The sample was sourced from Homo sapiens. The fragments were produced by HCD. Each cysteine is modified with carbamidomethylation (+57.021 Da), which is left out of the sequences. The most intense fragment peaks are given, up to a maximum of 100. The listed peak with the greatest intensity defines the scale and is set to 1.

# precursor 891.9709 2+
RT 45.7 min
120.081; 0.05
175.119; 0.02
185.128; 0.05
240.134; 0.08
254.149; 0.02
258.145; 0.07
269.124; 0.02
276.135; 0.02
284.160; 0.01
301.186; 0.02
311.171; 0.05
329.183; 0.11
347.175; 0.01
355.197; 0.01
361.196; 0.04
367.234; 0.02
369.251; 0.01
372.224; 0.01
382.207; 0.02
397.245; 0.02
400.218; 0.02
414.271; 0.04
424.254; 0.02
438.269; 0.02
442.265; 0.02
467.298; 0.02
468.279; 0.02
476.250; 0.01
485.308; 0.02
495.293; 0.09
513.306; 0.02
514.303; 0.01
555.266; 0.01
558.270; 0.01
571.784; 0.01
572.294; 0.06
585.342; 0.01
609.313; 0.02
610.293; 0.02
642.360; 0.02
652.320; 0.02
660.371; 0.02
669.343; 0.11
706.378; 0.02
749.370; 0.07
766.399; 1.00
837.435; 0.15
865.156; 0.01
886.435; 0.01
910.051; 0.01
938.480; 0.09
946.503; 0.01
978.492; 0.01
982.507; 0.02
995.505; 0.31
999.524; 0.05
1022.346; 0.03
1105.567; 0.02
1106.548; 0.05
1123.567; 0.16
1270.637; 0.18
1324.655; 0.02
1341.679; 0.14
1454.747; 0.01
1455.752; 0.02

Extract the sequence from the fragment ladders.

The precursor at m/z 891.9709 with charge 2+ has a neutral mass of 1781.927 Da.

y-ion ladder, read starting at the C-terminus, from H2O plus a proton (19.018):
y1 175.119: +156.101 = R
y2 361.196: +186.077 = W
y4 572.294: +211.098 = a gap consistent with N + P
y5 669.343: +97.049 = P
y6 766.399: +97.056 = P
y7 837.435: +71.036 = A
y8 938.480: +101.045 = T
y9 995.505: +57.025 = G
y10 1123.567: +128.062 = Q
y11 1270.637: +147.070 = F
y12 1341.679: +71.042 = A
y13 1454.747: +113.068 = L/I
How far from the last y ion to MH+? 328.19 = a gap, left open

Take a proton (1.007) as the start and read the b series from the N-terminus:
b? 258.145: +257.138 = a gap consistent with E + K, or R + T
b? 329.183: +71.038 = A
b? 442.265: +113.082 = L/I
b? 513.306: +71.041 = A
b? 660.371: +147.065 = F
b? 946.503: +286.132 = a gap, left open

The steps fix <gap 257.138>ALAFQGTAPP<gap 211.098>WR, where a mass stands for residues that they leave open. Leu and Ile weigh the same, so both are written L.

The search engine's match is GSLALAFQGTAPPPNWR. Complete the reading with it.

Gap 257.138 -> GSL (257.138)
Gap 211.098 -> PN (211.096)
Peptide mass: 1781.921 Da (calculated).

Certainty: high
Labelled peaks:
m/z 766.399: y6
m/z 995.505: y9
m/z 1270.637: y11
m/z 1123.567: y10
m/z 837.435: y7
m/z 1341.679: y12
m/z 669.343: y5
m/z 329.183: b4
m/z 938.480: y8
m/z 495.293: b6-H2O
m/z 240.134: b3-H2O
m/z 258.145: b3
m/z 749.370: y6-NH3
m/z 572.294: y4
m/z 999.524: b11-H2O
m/z 1106.548: y10-NH3
m/z 120.081: immonium F
m/z 185.128: int(LA)
m/z 311.171: b4-H2O
m/z 361.196: y2
m/z 414.271: a5
m/z 175.119: y1
m/z 442.265: b5
m/z 513.306: b6
m/z 652.320: y5-NH3
m/z 424.254: b5-H2O
m/z 276.135: int(FQ)
m/z 1105.567: y10-H2O
m/z 1455.752: y13 13C
m/z 301.186: a4
m/z 485.308: a6
m/z 642.360: b7-H2O
m/z 1324.655: y12-NH3
m/z 660.371: b7
m/z 978.492: y9-NH3
m/z 1454.747: y13
m/z 946.503: b10
m/z 555.266: y4-NH3
m/z 369.251: int(LALA)